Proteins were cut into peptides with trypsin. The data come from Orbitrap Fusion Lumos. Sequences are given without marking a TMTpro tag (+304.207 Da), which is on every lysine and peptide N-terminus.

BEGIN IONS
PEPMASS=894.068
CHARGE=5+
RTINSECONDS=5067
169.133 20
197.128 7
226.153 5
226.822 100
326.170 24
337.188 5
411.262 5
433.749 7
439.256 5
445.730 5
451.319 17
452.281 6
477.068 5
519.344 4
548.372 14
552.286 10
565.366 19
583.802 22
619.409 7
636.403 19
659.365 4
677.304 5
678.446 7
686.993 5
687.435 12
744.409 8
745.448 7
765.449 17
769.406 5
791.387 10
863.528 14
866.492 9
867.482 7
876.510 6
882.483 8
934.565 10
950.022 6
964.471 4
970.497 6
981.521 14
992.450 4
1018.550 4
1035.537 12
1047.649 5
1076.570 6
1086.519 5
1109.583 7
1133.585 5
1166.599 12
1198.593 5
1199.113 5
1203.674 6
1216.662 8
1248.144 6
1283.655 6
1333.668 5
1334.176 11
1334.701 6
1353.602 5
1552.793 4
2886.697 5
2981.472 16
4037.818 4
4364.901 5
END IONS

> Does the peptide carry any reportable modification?
No, nothing to report.

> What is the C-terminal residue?
Lysine, written K.

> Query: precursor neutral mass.
The value is 4465.304 Da, the product of (m/z − 1.00728) and 5.

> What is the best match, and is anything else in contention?
FLAETDQGPVPVEITAVEDDHVVVDGNHMLAGQNLK [0.99]

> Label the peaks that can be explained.
y1+ +K: 451.319
y3+ +NL: 678.446
y5+ +GQ: 863.528
y6+ +A: 934.565
y7+ +L: 1047.649
y9+++ +HM: 439.256
y15++: 950.022
y16++ +H: 1018.550
y18++ +DD: 1133.585
y22++: 1333.668
y26++: 1552.793
y26+++: 1035.537
b1+ +F: 452.281
b2+ +L: 565.366
b3+ +A: 636.403
b4+ +E: 765.449
b5+ +T: 866.492
b6+ +D: 981.521
b7+ +Q: 1109.583
b8+ +G: 1166.599
b22++: 1334.176
internal PVE: 326.170